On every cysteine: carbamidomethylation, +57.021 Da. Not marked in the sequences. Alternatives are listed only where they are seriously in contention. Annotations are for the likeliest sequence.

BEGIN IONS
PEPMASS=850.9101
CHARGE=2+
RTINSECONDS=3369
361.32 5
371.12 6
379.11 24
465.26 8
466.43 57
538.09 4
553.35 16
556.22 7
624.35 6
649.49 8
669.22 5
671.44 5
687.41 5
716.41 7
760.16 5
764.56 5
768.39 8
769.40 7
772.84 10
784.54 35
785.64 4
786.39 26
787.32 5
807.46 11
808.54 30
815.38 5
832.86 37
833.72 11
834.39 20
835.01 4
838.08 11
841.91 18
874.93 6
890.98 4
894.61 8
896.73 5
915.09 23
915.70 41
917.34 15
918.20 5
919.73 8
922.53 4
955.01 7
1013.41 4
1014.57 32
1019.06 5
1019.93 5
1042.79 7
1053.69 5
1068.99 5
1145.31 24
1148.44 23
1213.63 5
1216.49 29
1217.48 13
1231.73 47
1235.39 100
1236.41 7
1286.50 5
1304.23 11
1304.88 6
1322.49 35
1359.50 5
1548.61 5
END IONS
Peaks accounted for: 379.11 = y3+, 466.43 = y4+, 538.09 = b6-H2O+, 553.35 = y5+, 556.22 = b6+, 624.35 = y6+, 669.22 = b7-H2O+, 687.41 = b7+, 716.41 = y13++, 768.39 = b8-H2O+, 772.84 = y14++, 784.54 = y7+, 785.64 = y7+ M+1, 786.39 = b8+, 787.32 = b8+ M+1, 841.91 = prec-H2O++, 915.70 = y8+, 917.34 = b9+, 918.20 = b9+ M+1, 1014.57 = y9+, 1145.31 = y10+, 1148.44 = b11+, 1216.49 = y11+, 1235.39 = b12+, 1236.41 = b12+ M+1, 1322.49 = b13+, 1548.61 = b15+
Suggested sequence: GVLSQAMVMCASSPEK[+6.0201] (near certain, 99%)
Matched intensity: 60%
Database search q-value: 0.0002
Residues whose order the peaks leave open: G1-V2, S4-Q5, P14-E15

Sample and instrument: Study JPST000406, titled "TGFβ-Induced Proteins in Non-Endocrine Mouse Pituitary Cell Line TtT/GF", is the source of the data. The sample originates from Mus musculus. Conditions of this sample: strain: TtT/GF; material: cultured cells; silac mix: vehicle (light) and TGFβ (heavy); fraction: fraction 13. Digestion enzyme: trypsin. The data come from LTQ Orbitrap. Fragment masses are of low resolution, good to about 0.5 m/z.